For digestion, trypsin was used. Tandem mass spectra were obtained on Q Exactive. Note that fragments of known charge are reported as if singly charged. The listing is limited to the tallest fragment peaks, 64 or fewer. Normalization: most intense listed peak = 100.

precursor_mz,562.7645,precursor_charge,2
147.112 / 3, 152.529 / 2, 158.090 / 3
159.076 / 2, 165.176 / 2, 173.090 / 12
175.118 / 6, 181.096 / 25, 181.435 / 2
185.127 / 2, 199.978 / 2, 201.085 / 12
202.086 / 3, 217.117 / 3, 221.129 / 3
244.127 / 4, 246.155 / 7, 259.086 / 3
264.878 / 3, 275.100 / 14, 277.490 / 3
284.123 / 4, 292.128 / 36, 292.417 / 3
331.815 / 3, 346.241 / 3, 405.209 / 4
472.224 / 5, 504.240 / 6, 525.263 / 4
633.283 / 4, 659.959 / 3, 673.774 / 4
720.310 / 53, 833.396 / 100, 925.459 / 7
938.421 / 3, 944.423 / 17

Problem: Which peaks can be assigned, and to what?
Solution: 158.090 -> y1-NH3; 173.090 -> internal-EA-CO; 175.118 -> y1; 201.085 -> internal-EA; 202.086 -> internal-EA isotope; 246.155 -> y2; 275.100 -> b2-NH3; 292.128 -> b2; 405.209 -> b3; 472.224 -> y8-H2O++; 504.240 -> y4; 633.283 -> y5; 720.310 -> y6; 833.396 -> y7; 944.423 -> y8-NH3

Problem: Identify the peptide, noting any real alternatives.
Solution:
#1 YQLSEEEAR: firm, 99%

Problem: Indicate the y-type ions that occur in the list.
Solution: y1, y2, y4, y5, y6 and y7.